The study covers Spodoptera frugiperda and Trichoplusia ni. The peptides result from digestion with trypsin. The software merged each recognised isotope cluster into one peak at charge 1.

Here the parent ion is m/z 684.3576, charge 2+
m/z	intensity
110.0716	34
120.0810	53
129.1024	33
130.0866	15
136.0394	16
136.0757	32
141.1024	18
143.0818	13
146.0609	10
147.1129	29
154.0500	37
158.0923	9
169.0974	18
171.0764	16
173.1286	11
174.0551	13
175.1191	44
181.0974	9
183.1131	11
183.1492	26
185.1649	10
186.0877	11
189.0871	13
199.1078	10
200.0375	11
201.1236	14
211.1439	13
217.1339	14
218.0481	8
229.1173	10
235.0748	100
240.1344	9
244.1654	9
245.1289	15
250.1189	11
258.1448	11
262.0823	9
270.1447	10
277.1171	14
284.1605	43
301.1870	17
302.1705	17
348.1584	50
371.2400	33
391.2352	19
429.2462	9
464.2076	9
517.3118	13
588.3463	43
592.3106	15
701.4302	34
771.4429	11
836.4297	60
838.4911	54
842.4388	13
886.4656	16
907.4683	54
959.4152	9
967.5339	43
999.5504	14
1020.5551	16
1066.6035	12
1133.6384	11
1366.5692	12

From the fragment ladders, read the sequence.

Precursor: m/z 684.3576; charge: 2+; neutral mass: 1366.701 Da.

y series, read from the C-terminus, starting from water plus a proton (19.018):
y1 147.1129: +128.0951 = K
y2 244.1654: +97.0525 = P
y3 301.1870: +57.0216 = G
y4 429.2462: +128.0592 = Q
y5 592.3106: +163.0644 = Y
y7 836.4297: +244.1191 = possibly F + P, or L/I + M (order not shown)
y8 907.4683: +71.0386 = A
y9 1020.5551: +113.0868 = L/I
y10 1133.6384: +113.0833 = L/I
Interval from the last y ion to the full peptide (MH+): 234.07 = possibly M(+15.99) + S (order not shown)

b series, N-terminal residue first, counted from a proton (1.007):
b2 235.0748: +234.0675 = possibly M(+15.99) + S (order not shown)
b3 348.1584: +113.0836 = L/I

So far the sequence reads {234.0675}LLA{244.1191}YQGPK, with masses in place of the unread parts. Each L may be isoleucine.

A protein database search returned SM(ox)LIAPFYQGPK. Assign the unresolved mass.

234.0675 = SM(ox) (calculated 234.067)
244.1191 = PF (calculated 244.121)
Peptide mass: 1366.696 Da (calculated).

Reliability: 99%
Fragment annotation:
147.1129,y1
244.1654,y2
301.1870,y3
429.2462,y4
592.3106,y5
836.4297,y7
907.4683,y8
1020.5551,y9
1133.6384,y10
235.0748,b2
348.1584,b3
129.1024,y1-H2O
130.0866,y1-NH3
284.1605,y3-NH3
171.0764,b2-CH4SO
120.0810,imm. F
136.0757,imm. Y